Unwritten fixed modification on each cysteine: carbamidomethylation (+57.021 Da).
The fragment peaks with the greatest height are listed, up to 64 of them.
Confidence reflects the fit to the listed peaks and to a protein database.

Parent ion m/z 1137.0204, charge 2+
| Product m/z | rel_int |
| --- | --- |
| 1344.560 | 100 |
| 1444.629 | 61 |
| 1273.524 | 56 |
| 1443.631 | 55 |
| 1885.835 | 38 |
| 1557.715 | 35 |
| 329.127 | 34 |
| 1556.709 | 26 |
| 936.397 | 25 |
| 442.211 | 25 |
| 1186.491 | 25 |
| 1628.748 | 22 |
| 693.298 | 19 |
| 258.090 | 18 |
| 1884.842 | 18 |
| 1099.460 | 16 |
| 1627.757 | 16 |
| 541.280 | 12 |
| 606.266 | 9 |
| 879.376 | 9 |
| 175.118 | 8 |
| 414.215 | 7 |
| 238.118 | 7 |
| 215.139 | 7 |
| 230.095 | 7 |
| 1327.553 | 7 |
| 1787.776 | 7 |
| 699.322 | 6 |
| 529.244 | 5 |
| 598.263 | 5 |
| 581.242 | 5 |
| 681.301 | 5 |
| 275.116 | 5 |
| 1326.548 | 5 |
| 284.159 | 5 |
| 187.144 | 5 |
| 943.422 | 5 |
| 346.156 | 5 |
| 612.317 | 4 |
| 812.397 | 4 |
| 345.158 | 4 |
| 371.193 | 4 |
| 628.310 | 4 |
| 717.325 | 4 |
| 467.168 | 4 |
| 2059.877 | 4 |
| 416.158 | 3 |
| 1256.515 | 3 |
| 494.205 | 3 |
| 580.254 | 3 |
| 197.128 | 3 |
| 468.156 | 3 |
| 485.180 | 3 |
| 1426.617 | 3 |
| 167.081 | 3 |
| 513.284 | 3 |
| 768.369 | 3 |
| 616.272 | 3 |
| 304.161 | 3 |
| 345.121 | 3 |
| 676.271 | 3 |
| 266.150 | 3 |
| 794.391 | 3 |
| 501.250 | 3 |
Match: LTSSPCALVASSYGWSGNMER
Match confidence: 0.99
Monoisotopic mass: 2272.0253 Da | Error: +0.4 ppm | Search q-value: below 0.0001 | Protein's organism: Mytilus edulis | Precursor neutral mass: 2272.026 Da | Order taken from the database: L1-T2, G17-M19
Identified fragments:
* 175.118 = y1
* 304.161 = y2
* 606.266 = y5
* 693.298 = y6
* 879.376 = y7
* 936.397 = y8
* 1099.460 = y9
* 1186.491 = y10
* 1273.524 = y11
* 1344.560 = y12
* 1443.631 = y13
* 1556.709 = y14
* 1627.757 = y15
* 1787.776 = y16
* 1884.842 = y17
* 215.139 = b2
* 717.325 = b7
* 676.271 = y6-17
* 1326.548 = y12-18
* 197.128 = b2-18
* 284.159 = b3-18
* 371.193 = b4-18
* 812.397 = b8-18
* 187.144 = a2
* 230.095 = int(PC-28)
* 258.090 = int(PC)
* 329.127 = int(PCA)
* 345.121 = int(SPC)
* 345.158 = int(CAL)
* 416.158 = int(SPCA)
* 442.211 = int(PCAL)
* 494.205 = int(SYGW)
* 541.280 = int(PCALV)
* 612.317 = int(PCALVA)
* 1327.553 = y12-18+i
* 1444.629 = y13+i
* 1557.715 = y14+i
* 1628.748 = y15+i
* 1885.835 = y17+i

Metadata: In terms of species, the sample is from Mytilus edulis. Protein cleavage by trypsin. Tandem mass spectra were obtained on Q Exactive.